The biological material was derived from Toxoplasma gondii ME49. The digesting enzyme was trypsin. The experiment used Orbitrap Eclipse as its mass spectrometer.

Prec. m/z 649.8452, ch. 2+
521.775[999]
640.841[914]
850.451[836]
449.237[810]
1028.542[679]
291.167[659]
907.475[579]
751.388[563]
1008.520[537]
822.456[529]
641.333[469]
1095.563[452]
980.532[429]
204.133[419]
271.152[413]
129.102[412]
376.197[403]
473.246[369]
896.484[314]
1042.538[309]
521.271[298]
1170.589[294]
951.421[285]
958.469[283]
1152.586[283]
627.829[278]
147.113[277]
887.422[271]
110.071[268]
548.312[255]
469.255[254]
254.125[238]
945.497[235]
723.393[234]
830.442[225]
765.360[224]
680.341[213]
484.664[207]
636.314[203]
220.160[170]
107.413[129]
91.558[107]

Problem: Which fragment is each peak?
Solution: 147.113 (y_1 +K); 204.133 (y_2 +G); 291.167 (y_3 +S); 449.237 (y_5 +GT); 548.312 (y_6 +V); 830.442 (y_9 +PNA); 1028.542 (y_11 +PT); 271.152 (b_2 +NR); 469.255 (b_4 +PT); 680.341 (b_6 +PN); 751.388 (b_7 +A); 376.197 (b_7(2+)); 850.451 (b_8 +V); 907.475 (b_9 +G); 1008.520 (b_10 +T); 1095.563 (b_11 +S); 1152.586 (b_12 +G); 129.102 (y_1-H2O); 254.125 (b_2-NH3); 723.393 (a_7); 822.456 (a_8); 980.532 (a_10); 640.841 (prec-H2O(2+)); 641.333 (prec-NH3(2+))

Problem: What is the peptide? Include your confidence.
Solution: NRPTPNAVGTSGK
Confidence in the match: very strong, 99%